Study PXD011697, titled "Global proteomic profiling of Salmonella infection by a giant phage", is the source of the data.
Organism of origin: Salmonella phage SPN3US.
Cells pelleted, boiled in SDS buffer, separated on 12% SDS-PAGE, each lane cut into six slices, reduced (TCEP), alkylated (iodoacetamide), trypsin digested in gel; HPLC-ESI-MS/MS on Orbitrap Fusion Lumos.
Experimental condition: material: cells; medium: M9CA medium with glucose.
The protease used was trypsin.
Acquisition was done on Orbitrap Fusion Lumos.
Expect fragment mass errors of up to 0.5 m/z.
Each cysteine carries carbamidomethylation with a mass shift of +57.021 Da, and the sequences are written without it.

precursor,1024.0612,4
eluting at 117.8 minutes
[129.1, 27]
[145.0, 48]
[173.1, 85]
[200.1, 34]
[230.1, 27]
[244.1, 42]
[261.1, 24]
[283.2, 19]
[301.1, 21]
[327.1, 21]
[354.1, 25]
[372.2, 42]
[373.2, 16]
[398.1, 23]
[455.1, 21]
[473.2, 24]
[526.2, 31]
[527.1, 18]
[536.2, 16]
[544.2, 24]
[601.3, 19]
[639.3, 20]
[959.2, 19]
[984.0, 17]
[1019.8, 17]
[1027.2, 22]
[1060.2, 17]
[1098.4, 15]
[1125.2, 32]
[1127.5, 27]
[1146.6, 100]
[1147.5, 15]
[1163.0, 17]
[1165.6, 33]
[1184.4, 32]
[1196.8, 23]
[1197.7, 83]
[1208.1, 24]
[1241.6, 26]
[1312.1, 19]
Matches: {"TAAQTALGSDVEIDVTKPANVILTSLRPLILEQVGNM[Oxidation]AK": "90%"}
Modified residues: oxidation on M37
Precursor error: +0.4 ppm
Intensity explained: 61%
Bond coverage: 10 of 38
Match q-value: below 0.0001
Protein: Holin (SPN3US_0086, G5DEH9)
Residues: 34-72
Organism: Salmonella phage
Precursor neutral mass: 4092.216 Da
Fragment ions: 129.1 (y(1)-H2O+), 145.0 (a(2)+), 173.1 (b(2)+), 200.1 (y(2)-H2O+), 244.1 (b(3)+), 354.1 (b(4)-H2O+), 372.2 (b(4)+), 455.1 (b(5)-H2O+), 473.2 (b(5)+), 526.2 (b(6)-H2O+), 536.2 (y(5)+), 544.2 (b(6)+), 639.3 (b(7)-H2O+), 1019.8 (prec-H2O++++), 1027.2 (y(28)+++), 1060.2 (y(29)+++), 1098.4 (y(30)+++ or b(22)++), 1127.5 (b(12)-NH3+ or y(31)+++), 1146.6 (y(32)+++), 1184.4 (y(33)+++), 1241.6 (y(35)+++), 1312.1 (y(24)++)